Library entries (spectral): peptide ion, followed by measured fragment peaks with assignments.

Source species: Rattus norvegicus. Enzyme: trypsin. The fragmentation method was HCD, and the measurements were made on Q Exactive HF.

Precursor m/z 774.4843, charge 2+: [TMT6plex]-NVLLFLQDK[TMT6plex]
376.28 : 100% y_1
230.17 : 73% tag ion
556.37 : 64% b_3
443.28 : 60% b_2
669.45 : 55% b_4
879.52 : 46% y_5
344.21 : 44% b_1
816.52 : 37% b_5
992.60 : 36% y_6
1105.68 : 33% y_7
1390.84 : 32%
732.45 : 32% y_4
619.36 : 31% y_3
415.29 : 24% a_2
1172.69 : 23% b_8
491.30 : 21% y_2
765.97 : 20% p-NH3^2+
929.61 : 17% b_6
216.71 : 14%
216.69 : 14%
120.08 : 14% F immonium
1389.84 : 11%
1204.75 : 9% y_8
1057.67 : 9% b_7
1318.81 : 8%
490.32 : 7%
343.26 : 7%
788.52 : 6% a_5
706.40 : 6%
528.38 : 6% a_3
799.49 : 5% b_5-NH3
1190.70 : 5%
316.22 : 5% a_1
315.26 : 5%
714.39 : 4%
1084.03 : 4%
176.16 : 4%
304.29 : 4%
175.16 : 4%
1373.81 : 4%
1084.56 : 4%
375.28 : 4%
173.15 : 4%
861.47 : 4%
641.46 : 4% a_4
602.34 : 4% y_3-NH3
562.36 : 4%
765.49 : 4%
188.16 : 4%
229.17 : 3%
732.58 : 3%
300.12 : 3%
591.37 : 3%
723.39 : 3%
136.08 : 3%
343.21 : 3%
473.33 : 3%
562.85 : 3%
1082.54 : 3%
563.38 : 3%
273.21 : 3%
724.38 : 3%
946.65 : 3%
330.27 : 3%
Certainty: 0.99

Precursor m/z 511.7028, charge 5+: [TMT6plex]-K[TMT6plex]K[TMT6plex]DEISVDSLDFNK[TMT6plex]
709.92 : 100%
120.08 : 58% F immonium
376.28 : 47% y_1
493.34 : 41%
681.41 : 41%
477.32 : 40%
605.38 : 39%
816.43 : 37%
566.87 : 30%
533.30 : 28%
492.84 : 23%
623.89 : 19%
394.72 : 18%
490.32 : 17% y_2
230.17 : 15% tag ion
457.82 : 15%
535.00 : 15% b_8^3+
564.00 : 14% b_9^3+
588.36 : 13%
640.04 : 13% b_11^3+
267.15 : 13%
136.08 : 12%
587.37 : 11%
752.43 : 11%
457.32 : 10%
709.42 : 10%
294.19 : 10%
566.37 : 9%
408.72 : 9%
701.40 : 9%
929.51 : 7%
454.61 : 7%
558.00 : 7%
110.07 : 7%
680.90 : 6%
570.35 : 6%
479.34 : 6%
788.44 : 6%
637.38 : 6% y_3
284.14 : 5%
315.68 : 5%
552.87 : 5%
101.07 : 5%
476.27 : 5%
632.41 : 5%
623.39 : 4%
802.49 : 4% b_8^2+ iso1
718.47 : 4%
230.08 : 4%
496.65 : 4% b_7^3+
575.38 : 4%
589.36 : 4%
801.99 : 4% b_8^2+
400.29 : 4%
242.15 : 4%
478.84 : 4%
463.63 : 4% b_6^3+
800.45 : 3%
672.89 : 3%
504.34 : 3%
285.68 : 3%
758.46 : 3%
849.47 : 3%
351.73 : 3%
Certainty: 0.98

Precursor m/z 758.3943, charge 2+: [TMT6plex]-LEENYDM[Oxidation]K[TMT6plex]
726.39 : 100% p-CH4SO^2+
230.17 : 14% tag ion
993.47 : 10% b_6
459.31 : 9% y_2-CH4SO
725.90 : 9%
749.41 : 6%
523.31 : 5% y_2
1294.66 : 5%
695.39 : 5%
376.28 : 5% y_1
343.25 : 5% b_1
225.08 : 4%
749.88 : 4% p-NH3^2+
1358.65 : 3%
472.30 : 3% b_2
601.34 : 3% b_3
717.89 : 3%
218.03 : 3%
381.13 : 3%
1135.64 : 2%
717.39 : 2%
110.07 : 2%
1109.53 : 2% y_7-CH4SO
301.24 : 2%
315.26 : 2% a_1
299.06 : 2%
965.47 : 2% a_6
175.12 : 2%
715.38 : 2% b_4
262.16 : 2%
248.18 : 2%
782.41 : 2%
850.44 : 2%
1293.65 : 2%
718.38 : 2%
1357.66 : 2%
273.21 : 2%
980.50 : 2%
651.38 : 2%
574.34 : 2% y_3-CH4SO
979.51 : 1%
881.48 : 1%
1136.61 : 1%
107.06 : 1%
878.45 : 1% b_5
561.35 : 1%
645.37 : 1%
730.40 : 1%
848.49 : 1%
1222.60 : 1%
690.38 : 1%
1263.67 : 1%
1094.53 : 1%
709.40 : 1%
261.16 : 1%
198.07 : 1%
175.16 : 1%
138.05 : 1%
270.10 : 1%
173.15 : 1%
938.52 : 1%
444.31 : 1% a_2
915.45 : 1% y_5
136.08 : 1% Y immonium
Certainty: 0.99

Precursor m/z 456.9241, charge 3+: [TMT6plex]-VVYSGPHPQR
400.23 : 100% y_3
110.07 : 83% H immonium
136.08 : 71% Y immonium
175.12 : 68% y_1
735.42 : 67% b_5
230.17 : 56% tag ion
358.23 : 36%
428.31 : 32% b_2
376.28 : 31%
248.18 : 30%
217.55 : 23%
429.30 : 22%
329.24 : 20% b_1
578.82 : 18%
591.37 : 18% b_3
414.29 : 17%
112.09 : 16% R-NH3 immonium
484.78 : 16%
235.12 : 16% internal PH
537.29 : 15% y_4
471.27 : 15%
216.76 : 14%
216.74 : 14%
416.25 : 13%
158.09 : 12% y_1-NH3
757.41 : 11%
678.40 : 11% b_4
606.31 : 11%
450.92 : 11% p-H2O^3+
102.06 : 10%
816.45 : 10%
343.25 : 10%
448.26 : 10%
485.28 : 10% b_7^2+
345.20 : 10%
470.78 : 10%
430.29 : 9%
778.39 : 9% y_7
606.82 : 9%
634.34 : 9% y_5
304.30 : 9%
383.20 : 8% y_3-NH3
216.78 : 8%
717.41 : 8% b_5-H2O
941.46 : 8% y_8
301.24 : 8% a_1
217.59 : 8%
266.69 : 8%
207.12 : 8% internal PH-CO
116.07 : 8%
367.23 : 7%
719.41 : 7%
317.67 : 7% y_5^2+
691.36 : 7% y_6
330.70 : 6%
473.33 : 6%
425.75 : 6%
216.72 : 6%
346.19 : 6% y_6^2+
257.17 : 6%
570.29 : 6%
597.82 : 6% b_9^2+
551.35 : 5%
166.06 : 5%
Certainty: 0.99